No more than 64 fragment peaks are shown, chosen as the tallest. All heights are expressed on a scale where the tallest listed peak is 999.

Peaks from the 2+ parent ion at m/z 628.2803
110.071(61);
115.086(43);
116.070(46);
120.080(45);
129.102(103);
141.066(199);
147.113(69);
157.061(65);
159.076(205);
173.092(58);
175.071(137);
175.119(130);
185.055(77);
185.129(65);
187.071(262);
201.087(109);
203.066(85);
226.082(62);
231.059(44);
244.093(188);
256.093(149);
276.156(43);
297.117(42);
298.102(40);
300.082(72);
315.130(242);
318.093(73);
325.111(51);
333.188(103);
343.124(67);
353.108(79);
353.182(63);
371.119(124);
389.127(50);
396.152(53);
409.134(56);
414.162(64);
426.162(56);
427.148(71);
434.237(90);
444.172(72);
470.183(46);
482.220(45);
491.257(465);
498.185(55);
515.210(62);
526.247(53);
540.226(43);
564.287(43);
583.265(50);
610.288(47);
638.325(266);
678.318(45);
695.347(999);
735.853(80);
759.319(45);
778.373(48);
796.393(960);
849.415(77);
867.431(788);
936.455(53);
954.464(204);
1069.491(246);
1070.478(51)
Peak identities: y1 = 175.119, y3 = 333.188, y4 = 434.237, y5 = 491.257, y6 = 638.325, y7 = 695.347, y8 = 796.393, y9 = 867.431, y10 = 954.464, y11 = 1069.491, b2 = 187.071, b4 = 389.127, y7-NH3 = 678.318, y9-H2O = 849.415, y10-H2O = 936.455, y11-H2O^2 = 526.247, b4-H2O = 371.119, a2 = 159.076, internal AT = 173.092, internal N[Deamidated]S-CO = 175.071, internal N[Deamidated]S-H2O = 185.055, internal N[Deamidated]S = 203.066, internal DN[Deamidated] = 231.059, internal DN[Deamidated]S-H2O = 300.082, internal DN[Deamidated]S = 318.093, immonium F = 120.080
Possible sequences:
1) ADN[Deamidated]SATGFGTGTR 99%
Chemical formula: C50H78N16O22 | Theoretical neutral mass: 1254.5477 Da | Precursor error: -1.3 ppm | Explained intensity: 67% | Cleavages seen: 10 of 12 | Organism: Mus musculus

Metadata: Source organism: Mus musculus. Conditions of this sample: genotype: wild type; material: kidney; extract: integral membrane fraction (carbonate-extracted); time: adult. Proteolysis was carried out with trypsin.